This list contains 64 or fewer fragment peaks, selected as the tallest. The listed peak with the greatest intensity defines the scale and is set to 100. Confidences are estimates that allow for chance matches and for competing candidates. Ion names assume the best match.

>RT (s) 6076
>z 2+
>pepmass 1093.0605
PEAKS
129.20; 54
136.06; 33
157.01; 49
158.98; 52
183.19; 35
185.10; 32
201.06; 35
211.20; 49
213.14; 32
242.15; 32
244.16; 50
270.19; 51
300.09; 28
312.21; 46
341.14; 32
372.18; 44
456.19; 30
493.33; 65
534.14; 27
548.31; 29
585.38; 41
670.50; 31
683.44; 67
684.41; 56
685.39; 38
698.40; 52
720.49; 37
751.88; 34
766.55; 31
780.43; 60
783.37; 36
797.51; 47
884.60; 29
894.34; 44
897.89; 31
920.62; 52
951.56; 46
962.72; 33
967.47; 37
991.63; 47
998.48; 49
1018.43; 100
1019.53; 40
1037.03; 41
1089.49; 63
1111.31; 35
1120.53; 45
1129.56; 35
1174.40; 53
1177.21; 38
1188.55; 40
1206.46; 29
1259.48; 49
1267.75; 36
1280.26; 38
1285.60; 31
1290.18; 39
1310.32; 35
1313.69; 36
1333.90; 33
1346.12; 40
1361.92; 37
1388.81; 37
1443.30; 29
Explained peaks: {"1018.43": "y10", "683.44": "y7", "1089.49": "y11", "698.40": "b7", "270.19": "b3", "244.16": "y2", "1259.48": "y13", "157.01": "b2", "991.63": "y11-H3PO4", "797.51": "b8", "372.18": "y4", "1019.53": "y10 M+1", "1188.55": "y12", "1388.81": "y14", "242.15": "a3"}
Candidate: GVIDLAEVEAVAPGT[+79.9663]PTIGAPK - 0.95
Elemental formula: C94H158N23O34P
Calculated monoisotopic mass: 2184.1079 Da
Precursor mass error: -0.7 ppm
Matched intensity: 29%
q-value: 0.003
Protein match: Myotubularin-related protein 5 (Sbf1, Q6ZPE2)
Protein positions: 1805-1826
Precursor neutral mass: 2184.106 Da
Residues the ladder does not order: G1-V2, D4-E7, P13-T15, P16-I18, G19-A20, P21-K22

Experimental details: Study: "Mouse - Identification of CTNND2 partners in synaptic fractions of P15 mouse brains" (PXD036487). The sample comes from Mus musculus. Experimental condition: strain: Swiss; material: brain synaptic membrane fraction; time: postnatal day 15. Proteins were cut into peptides with trypsin. Fragmentation by HCD; spectra measured on Orbitrap Fusion. Expect fragment mass errors of up to 0.5 m/z.